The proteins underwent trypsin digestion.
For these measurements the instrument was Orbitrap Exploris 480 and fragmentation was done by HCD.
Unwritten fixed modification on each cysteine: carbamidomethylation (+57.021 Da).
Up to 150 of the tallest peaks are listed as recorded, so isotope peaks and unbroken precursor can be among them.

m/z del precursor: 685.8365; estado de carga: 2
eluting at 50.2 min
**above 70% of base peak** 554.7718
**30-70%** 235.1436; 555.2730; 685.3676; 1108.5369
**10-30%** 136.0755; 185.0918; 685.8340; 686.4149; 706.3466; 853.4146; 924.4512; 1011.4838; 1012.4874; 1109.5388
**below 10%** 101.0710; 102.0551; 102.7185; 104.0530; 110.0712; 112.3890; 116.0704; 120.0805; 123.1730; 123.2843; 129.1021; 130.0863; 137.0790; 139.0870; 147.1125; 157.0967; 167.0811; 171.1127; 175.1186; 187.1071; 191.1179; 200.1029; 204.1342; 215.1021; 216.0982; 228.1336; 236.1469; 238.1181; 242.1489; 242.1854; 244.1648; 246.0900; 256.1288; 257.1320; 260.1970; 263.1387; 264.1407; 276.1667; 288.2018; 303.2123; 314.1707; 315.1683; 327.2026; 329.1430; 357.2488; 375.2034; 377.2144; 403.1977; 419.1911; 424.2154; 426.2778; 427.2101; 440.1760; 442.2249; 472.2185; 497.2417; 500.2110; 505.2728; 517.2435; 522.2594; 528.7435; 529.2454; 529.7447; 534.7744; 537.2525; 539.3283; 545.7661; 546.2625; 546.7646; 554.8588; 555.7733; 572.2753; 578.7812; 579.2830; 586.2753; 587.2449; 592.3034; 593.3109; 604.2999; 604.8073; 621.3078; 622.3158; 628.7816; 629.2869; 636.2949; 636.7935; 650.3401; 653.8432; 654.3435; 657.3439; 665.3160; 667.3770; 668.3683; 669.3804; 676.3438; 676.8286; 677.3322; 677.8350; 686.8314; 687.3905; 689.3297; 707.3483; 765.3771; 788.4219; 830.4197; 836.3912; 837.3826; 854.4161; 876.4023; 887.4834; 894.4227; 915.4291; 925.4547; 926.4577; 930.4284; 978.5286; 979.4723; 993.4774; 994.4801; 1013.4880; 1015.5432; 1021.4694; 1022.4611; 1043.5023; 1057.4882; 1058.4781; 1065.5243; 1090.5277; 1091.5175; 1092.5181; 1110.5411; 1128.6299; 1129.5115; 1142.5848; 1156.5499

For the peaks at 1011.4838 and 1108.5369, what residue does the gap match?
Difference 97.0531, in line with proline (P) (residue mass 97.0528).

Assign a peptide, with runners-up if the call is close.
YVPSAFNSQTTR
Estimated probability: 0.99

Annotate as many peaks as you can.
175.1186: y1, 276.1667: y2, 377.2144: y3, 505.2728: y4, 592.3034: y5, 706.3466: y6, 853.4146: y7, 427.2101: y7^2, 924.4512: y8, 1011.4838: y9, 1108.5369: y10, 554.7718: y10^2, 604.2999: y11^2, 263.1387: b2, 836.3912: y7-NH3, 993.4774: y9-H2O, 497.2417: y9-H2O^2, 1090.5277: y10-H2O, 1091.5175: y10-NH3, 545.7661: y10-H2O^2, 235.1436: a2, 676.8286: p-H2O^2, 685.8340: p^2, 157.0967: PS-CO internal, 167.0811: PS-H2O internal, 185.0918: PS internal, 216.0982: SQ internal, 238.1181: PSA-H2O internal, 256.1288: PSA internal, 403.1977: PSAF internal, 517.2435: PSAFN internal, 101.0710: immonium Q, 120.0805: immonium F, 136.0755: immonium Y, 137.0790: immonium Y 13C, 236.1469: a2 13C, 257.1320: PSA internal 13C, 264.1407: b2 13C, 546.2625: y10-H2O^2 13C, 546.7646: y10-H2O^2 13C2, 555.2730: y10^2 13C, 555.7733: y10^2 13C2, 593.3109: y5 13C, 604.8073: y11^2 13C, 677.3322: p-H2O^2 13C, 677.8350: p-H2O^2 13C2, 707.3483: y6 13C, 854.4161: y7 13C, 925.4547: y8 13C, 926.4577: y8 13C2, 994.4801: y9-H2O 13C, 1012.4874: y9 13C, 1013.4880: y9 13C2, 1092.5181: y10-NH3 13C, 1109.5388: y10 13C, 1110.5411: y10 13C2

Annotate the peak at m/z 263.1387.
The ion observed at m/z 263.1387 is b2. It represents the first 2 residues (YV), charge 1+.

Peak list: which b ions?
b2.